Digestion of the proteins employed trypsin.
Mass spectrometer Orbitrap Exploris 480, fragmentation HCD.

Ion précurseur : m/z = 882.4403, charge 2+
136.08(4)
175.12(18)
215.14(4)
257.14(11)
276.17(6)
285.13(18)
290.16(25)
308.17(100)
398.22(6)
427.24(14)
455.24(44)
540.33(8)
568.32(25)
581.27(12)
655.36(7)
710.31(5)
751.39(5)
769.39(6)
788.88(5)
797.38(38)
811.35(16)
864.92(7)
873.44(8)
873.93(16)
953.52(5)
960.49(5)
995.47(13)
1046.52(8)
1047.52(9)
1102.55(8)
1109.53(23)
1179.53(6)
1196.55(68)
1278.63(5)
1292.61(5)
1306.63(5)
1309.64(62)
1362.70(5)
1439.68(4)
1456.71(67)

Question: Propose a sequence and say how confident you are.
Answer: GLHFLSNLATENYER
P(correct): 0.99
Other contenders: nothing close

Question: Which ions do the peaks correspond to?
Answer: 308.17 b3; 1196.55 y10; 1456.71 y12; 1309.64 y11; 455.24 b4; 797.38 y13 2+; 568.32 b5; 290.16 b3-H2O; 1109.53 y9; 285.13 internal HF; 175.12 y1; 811.35 y6; 873.93 precursor-NH3 2+; 427.24 a4; 995.47 y8; 581.27 y4; 257.14 internal HF-CO; 540.33 a5; 655.36 b6; 769.39 b7; 1179.53 y10-NH3; 398.22 internal LHF; 953.52 b9; 710.31 y5; 788.88 y13-NH3 2+; 1292.61 y11-NH3; 751.39 b7-H2O; 136.08 Imm-Y; 1439.68 y12-NH3

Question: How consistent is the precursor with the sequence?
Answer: Compared with the calculated m/z (882.4392), the error amounts to +1.2 ppm.